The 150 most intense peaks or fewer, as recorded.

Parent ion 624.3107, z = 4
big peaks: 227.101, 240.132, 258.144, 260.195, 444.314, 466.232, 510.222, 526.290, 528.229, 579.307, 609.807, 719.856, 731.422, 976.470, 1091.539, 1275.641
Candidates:
1. EKEPIVGSTDYGKDEDSAEALLK	90%
Molecular formula: C107H172N26O42 | Calculated mass: 2493.2122 Da | Matched intensity: 64% | Precursor neutral mass: 2493.214 Da | Order not fixed by the main ion series: E1-K2, E3-D10, K13-D16, S17-E19, A20-L21, L22-K23
Interpreted peaks:
y2	260.20
y4	444.31
y7	731.42
y11++	609.81
y12	1275.64
y13++	719.86
b2	258.14
b2-H2O	240.13
b4-H2O	466.23
b5-H2O	579.31
internal-EP	227.10

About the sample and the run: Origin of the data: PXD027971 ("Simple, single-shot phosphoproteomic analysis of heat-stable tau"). Species listed for the study: Macaca mulatta and Rattus norvegicus. Experimental condition: material: dorsolateral prefrontal cortex; time: 19.5 years of age; age group: aged, low tau phosphorylation; extract: heat-stable fraction, TiO2 phosphopeptide enrichment. For digestion, trypsin was used. The measurements were made on Q Exactive.